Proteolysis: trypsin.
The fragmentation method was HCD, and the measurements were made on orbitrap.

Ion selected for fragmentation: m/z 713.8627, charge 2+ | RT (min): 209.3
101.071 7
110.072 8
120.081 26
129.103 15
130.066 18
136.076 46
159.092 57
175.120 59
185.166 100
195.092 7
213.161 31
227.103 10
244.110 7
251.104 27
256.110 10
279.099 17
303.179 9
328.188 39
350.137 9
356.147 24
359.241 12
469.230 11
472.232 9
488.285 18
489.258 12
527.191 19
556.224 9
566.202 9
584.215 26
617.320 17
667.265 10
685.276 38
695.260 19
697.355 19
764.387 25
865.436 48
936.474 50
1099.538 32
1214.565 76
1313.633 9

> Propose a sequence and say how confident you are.
LVDYATFQWQR (very strong, 99%)

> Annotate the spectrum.
y1 (175.12), y2 (303.18), y3 (489.26), y4 (617.32), y5 (764.39), y6 (865.44), y7 (936.47), y8 (1099.54), y9 (1214.57), y10 (1313.63), b2 (213.16), b3 (328.19), y3-NH3 (472.23), a2 (185.17), internal DY-CO (251.10), internal DY (279.10), internal DYA (350.14), immonium Q (101.07), immonium F (120.08), immonium Y (136.08), immonium W (159.09)